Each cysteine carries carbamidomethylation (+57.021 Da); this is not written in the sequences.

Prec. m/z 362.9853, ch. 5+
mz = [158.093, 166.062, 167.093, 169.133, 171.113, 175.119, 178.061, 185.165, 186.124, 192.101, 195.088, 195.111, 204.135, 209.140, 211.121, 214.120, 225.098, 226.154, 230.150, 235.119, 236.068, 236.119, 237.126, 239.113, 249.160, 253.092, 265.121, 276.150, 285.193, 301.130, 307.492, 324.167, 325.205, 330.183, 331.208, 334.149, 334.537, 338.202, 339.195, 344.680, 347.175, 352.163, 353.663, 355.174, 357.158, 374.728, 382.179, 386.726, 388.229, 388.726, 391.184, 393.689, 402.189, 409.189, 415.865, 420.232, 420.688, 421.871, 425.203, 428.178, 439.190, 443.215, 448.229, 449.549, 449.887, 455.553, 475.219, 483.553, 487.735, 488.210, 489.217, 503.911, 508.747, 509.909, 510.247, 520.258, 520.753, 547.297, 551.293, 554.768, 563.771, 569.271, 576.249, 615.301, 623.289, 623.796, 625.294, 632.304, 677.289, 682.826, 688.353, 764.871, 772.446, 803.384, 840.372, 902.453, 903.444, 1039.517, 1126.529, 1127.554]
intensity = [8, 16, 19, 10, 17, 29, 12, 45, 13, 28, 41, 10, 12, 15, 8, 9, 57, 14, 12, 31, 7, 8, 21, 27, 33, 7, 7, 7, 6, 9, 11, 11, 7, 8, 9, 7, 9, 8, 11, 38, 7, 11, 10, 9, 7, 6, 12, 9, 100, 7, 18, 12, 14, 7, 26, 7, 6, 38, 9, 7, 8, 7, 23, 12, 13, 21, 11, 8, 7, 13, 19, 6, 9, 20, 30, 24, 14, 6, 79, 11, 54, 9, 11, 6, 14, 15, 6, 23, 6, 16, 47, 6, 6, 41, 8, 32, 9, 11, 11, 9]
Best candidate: AVIYTHSHVDHYGGVR (very high)
Elemental formula: C81H119N25O23; Theoretical neutral mass: 1809.8911 Da; Backbone bonds with an ion: 13 of 15; Species: Cupriavidus metallidurans; Measured neutral mass: 1809.890 Da
Peaks accounted for: y1 at 175.119, y3 at 331.208, y4 at 388.229, y5 at 551.293, y5^2 at 276.150, y6 at 688.353, y6^2 at 344.680, y7 at 803.384, y7^2 at 402.189, y8 at 902.453, y9 at 1039.517, y9^2 at 520.258, y9^3 at 347.175, y10 at 1126.529, y10^2 at 563.771, y11^2 at 632.304, y11^3 at 421.871, y12^2 at 682.826, y12^3 at 455.553, y13^3 at 509.909, b2 at 171.113, y1-NH3 at 158.093, y8-NH3^2 at 443.215, y10-H2O^2 at 554.768, y11-H2O^2 at 623.289, y11-NH3^2 at 623.796, TH-CO internal at 211.121, GGV internal at 214.120, HS internal at 225.098, TH internal at 239.113, DH internal at 253.092, HY internal at 301.130, SHV internal at 324.167, HVD internal at 352.163, SHVD internal at 439.190, HVDH internal at 489.217, y13^3 13C at 510.247

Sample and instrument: The sample was obtained from Cupriavidus metallidurans CH34. The sample: medium: Tris-buffered mineral salt medium with sodium gluconate. Proteolysis: trypsin. Acquisition details: instrument Orbitrap Exploris 480, fragmentation HCD.